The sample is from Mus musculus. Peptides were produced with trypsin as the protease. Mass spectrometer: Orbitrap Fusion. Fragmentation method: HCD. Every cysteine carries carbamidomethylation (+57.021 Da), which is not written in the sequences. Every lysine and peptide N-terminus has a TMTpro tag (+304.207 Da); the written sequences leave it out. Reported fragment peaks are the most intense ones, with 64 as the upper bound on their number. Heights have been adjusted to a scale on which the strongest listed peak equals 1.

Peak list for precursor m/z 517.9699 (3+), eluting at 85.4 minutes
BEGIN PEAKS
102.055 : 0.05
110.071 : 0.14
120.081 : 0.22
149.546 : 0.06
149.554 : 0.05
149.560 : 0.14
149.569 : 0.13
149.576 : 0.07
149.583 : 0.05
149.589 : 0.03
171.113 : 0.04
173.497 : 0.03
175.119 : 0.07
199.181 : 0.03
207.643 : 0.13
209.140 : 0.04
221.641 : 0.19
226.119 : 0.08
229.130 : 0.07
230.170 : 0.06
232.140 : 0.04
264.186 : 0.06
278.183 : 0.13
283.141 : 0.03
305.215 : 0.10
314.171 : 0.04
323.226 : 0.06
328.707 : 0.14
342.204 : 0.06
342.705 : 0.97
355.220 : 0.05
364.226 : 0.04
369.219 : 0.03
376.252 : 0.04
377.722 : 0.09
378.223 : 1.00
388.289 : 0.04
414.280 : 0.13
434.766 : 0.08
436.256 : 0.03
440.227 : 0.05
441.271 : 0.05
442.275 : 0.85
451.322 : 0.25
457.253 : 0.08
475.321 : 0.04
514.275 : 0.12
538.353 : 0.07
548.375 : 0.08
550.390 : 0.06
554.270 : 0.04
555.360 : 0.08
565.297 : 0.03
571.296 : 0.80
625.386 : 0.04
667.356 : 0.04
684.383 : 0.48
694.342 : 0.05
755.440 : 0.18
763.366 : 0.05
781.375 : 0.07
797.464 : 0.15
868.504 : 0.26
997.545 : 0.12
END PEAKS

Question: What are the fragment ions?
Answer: [(175.119, "y1"), (232.140, "y2"), (457.253, "y4"), (229.130, "y4^2+"), (514.275, "y5"), (571.296, "y6"), (684.383, "y7"), (797.464, "y8"), (868.504, "y9"), (997.545, "y10"), (442.275, "b1"), (221.641, "b1^2+"), (555.360, "b2"), (278.183, "b2^2+"), (342.705, "b3^2+"), (755.440, "b4"), (378.223, "b4^2+"), (434.766, "b5^2+"), (440.227, "y4-17"), (554.270, "y6-17"), (667.356, "y7-17"), (369.219, "b4-18^2+"), (414.280, "a1"), (171.113, "internal-LG"), (226.119, "internal-PQ"), (283.141, "internal-GPQ"), (314.171, "internal-IEA"), (102.055, "imm. E"), (110.071, "imm. H"), (305.215, "cleaved tag")]

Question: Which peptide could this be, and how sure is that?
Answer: HIEALLGGPQGR
Match probability: 99%

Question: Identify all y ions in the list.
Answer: y1, y2, y4, y5, y6, y7, y8, y9 and y10.

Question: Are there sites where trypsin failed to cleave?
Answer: None were missed.

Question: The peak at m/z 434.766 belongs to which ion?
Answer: mz=434.766; ion=b5^2+; description=the first 5 residues (HIEAL), charge 2+